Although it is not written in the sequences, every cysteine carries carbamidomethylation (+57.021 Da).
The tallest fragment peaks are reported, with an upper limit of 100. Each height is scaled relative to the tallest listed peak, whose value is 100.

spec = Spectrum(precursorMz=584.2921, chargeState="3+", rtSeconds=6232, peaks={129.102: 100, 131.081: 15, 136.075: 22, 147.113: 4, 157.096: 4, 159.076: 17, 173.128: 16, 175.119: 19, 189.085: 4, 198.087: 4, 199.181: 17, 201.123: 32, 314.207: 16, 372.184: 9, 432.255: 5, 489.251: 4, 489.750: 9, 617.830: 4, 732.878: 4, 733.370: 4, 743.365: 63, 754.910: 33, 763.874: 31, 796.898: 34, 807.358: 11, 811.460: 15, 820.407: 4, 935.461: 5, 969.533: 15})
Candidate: GTGATELSVKEMDVSAR
Confidence: 0.90
Lower-ranked matches: none close
Chemical formula: C71H123N21O28S
Bonds covered: 7 of 16
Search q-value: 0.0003
Protein match: LPS-assembly lipoprotein LptE (lptE, Q88DN0)
Position in protein: 24-40
Taxon: Pseudomonas putida
Peak identities: 131.081 = a2, 159.076 = b2, 175.119 = y1, 198.087 = b3-H2O, 432.255 = y4, 617.830 = y11 2+, 732.878 = y13 2+, 796.898 = y15 2+, 807.358 = y7, 935.461 = y8

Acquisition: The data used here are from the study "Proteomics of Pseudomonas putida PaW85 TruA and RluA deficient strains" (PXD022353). The biological material was derived from Pseudomonas putida KT2440. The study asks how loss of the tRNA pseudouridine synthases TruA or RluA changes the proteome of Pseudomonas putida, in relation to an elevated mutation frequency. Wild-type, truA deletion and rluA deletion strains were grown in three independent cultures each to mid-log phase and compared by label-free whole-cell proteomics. Proteins were digested with trypsin. Instrument of acquisition: LTQ Orbitrap XL.